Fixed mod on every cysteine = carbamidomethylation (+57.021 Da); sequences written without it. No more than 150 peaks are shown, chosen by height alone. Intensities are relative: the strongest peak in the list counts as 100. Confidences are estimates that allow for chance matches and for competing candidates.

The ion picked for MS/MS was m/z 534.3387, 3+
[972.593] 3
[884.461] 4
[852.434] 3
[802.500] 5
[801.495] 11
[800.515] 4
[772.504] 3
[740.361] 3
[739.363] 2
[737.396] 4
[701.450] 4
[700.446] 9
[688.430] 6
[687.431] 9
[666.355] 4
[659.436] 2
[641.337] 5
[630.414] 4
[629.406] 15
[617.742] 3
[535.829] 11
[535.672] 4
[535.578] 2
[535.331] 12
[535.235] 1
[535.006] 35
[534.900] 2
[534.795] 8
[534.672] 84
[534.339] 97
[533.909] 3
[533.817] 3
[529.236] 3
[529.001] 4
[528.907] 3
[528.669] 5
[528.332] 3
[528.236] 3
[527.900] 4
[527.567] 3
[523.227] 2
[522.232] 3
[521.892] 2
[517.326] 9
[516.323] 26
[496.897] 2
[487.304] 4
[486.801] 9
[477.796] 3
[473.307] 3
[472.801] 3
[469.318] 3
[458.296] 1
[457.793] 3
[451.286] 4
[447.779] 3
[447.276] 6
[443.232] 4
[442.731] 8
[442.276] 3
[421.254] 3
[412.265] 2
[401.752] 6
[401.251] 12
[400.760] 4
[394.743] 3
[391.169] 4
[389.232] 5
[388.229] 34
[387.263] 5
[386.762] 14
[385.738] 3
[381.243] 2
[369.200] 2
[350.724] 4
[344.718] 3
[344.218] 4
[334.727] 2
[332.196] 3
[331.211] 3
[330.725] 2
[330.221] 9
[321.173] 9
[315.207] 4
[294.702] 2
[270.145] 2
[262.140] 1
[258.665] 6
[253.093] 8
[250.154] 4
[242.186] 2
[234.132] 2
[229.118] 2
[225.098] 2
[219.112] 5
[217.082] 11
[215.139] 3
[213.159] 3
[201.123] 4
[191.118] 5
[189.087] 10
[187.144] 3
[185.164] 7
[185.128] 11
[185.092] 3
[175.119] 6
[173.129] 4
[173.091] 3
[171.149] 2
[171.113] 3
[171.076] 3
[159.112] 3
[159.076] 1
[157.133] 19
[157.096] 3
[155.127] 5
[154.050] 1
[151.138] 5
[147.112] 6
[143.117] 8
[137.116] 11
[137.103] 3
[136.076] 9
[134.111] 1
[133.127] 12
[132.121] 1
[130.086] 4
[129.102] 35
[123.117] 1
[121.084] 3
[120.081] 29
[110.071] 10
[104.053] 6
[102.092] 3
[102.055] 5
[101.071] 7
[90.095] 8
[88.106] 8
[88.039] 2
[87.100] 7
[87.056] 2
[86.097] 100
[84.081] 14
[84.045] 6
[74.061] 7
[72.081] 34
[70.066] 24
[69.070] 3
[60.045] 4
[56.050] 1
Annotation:
175.12 → y1 +R
331.21 → y3 +VG
388.23 → y4 +G
516.32 → y5 +K
258.67 → y5^2
629.41 → y6 +I
315.21 → y6^2
700.45 → y7 +A
350.72 → y7^2
801.50 → y8 +T
401.25 → y8^2
457.79 → y9^2 +I
469.32 → b4
687.43 → b6 +FA
344.22 → b6^2
800.52 → b7 +I
400.76 → b7^2
451.29 → b8^2 +T
972.59 → b9 +A
486.80 → b9^2
250.15 → y5-NH3^2
442.28 → b8-H2O^2
477.80 → b9-H2O^2
659.44 → a6
528.33 → p-H2O^3
528.67 → p-NH3^3
534.34 → p^3
129.10 → internal GV-CO
157.10 → internal GV
157.13 → internal IA-CO
173.09 → internal TA
185.13 → internal IA
187.14 → internal IT-CO
191.12 → internal AF-CO
215.14 → internal IT
219.11 → internal AF
242.19 → internal KI
332.20 → internal IAF
72.08 → V immonium
74.06 → T immonium
84.08 → K-NH3 immonium
86.10 → L/I immonium
120.08 → F immonium
87.10 → L/I immonium isotope
121.08 → F immonium isotope
344.72 → b6^2 isotope
389.23 → y4 isotope
401.75 → y8^2 isotope
458.30 → y9^2 isotope
487.30 → b9^2 isotope
517.33 → y5 isotope
529.00 → p-NH3^3 isotope
534.67 → p^3 isotope
535.01 → p^3 2nd isotope
630.41 → y6 isotope
688.43 → b6 isotope
701.45 → y7 isotope
802.50 → y8 isotope
Peptide call: RKIAFAITAIKGVGR, 0.99
PTMs: none
Formula: C73H129N23O17
Theoretical neutral mass: 1599.9937 Da
Precursor error: +0.4 ppm
Matched intensity: 64%
Bonds covered: 9 of 14
Protein match: Small ribosomal subunit protein uS13 (RPS18, P62269)
Position in protein: 24-38
Measured neutral mass: 1599.994 Da
Stretches of unproven order: R1-A4, F5-A6, V13-G14

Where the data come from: Organism: Homo sapiens. Proteins were proteolysed with trypsin. Dissociation method: HCD.